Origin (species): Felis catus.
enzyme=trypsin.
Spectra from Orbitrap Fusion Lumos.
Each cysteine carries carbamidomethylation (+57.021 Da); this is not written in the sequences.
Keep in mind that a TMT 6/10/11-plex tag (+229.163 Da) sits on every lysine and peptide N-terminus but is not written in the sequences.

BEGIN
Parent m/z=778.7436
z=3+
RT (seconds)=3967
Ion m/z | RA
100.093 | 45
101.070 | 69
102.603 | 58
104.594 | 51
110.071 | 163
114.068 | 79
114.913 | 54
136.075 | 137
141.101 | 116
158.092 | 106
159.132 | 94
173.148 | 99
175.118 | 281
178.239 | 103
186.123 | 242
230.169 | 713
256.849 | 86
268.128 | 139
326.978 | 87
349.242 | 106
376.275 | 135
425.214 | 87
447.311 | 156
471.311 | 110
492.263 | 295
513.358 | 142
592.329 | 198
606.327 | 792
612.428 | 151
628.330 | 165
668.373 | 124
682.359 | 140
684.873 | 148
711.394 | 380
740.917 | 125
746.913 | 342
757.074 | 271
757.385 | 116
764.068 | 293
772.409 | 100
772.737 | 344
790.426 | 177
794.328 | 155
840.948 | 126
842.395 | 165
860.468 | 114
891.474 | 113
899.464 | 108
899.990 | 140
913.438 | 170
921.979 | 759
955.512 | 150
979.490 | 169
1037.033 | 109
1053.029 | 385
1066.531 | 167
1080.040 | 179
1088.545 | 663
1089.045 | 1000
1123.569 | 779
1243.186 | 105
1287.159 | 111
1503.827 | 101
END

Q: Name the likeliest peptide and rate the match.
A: FDTTCKPLASTTQYSR
Confidence: high

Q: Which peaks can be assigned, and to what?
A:
606.327 b6^2+
1123.569 y10
921.979 y14^2+
230.169 whole tag
711.394 b8^2+
772.737 p-H2O^3+
746.913 b9^2+
492.263 b2
175.118 y1
790.426 b10^2+
913.438 y8
979.490 y15^2+
842.395 y7
955.512 b13^2+
136.075 immonium Y
840.948 b11^2+
740.917 y11^2+
891.474 b12^2+
1037.033 b14^2+
158.092 y1-NH3
349.242 a1
425.214 y3
101.070 immonium Q

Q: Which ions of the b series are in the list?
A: b2, b6, b8, b9, b10, b11, b12, b13 and b14.

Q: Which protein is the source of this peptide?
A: C2 domain-containing protein (MYOF, A0ABI7XJ63), residues 606 to 621.

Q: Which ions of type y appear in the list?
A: y1, y3, y7, y8, y10, y11, y14 and y15.

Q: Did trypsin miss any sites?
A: The peptide contains none.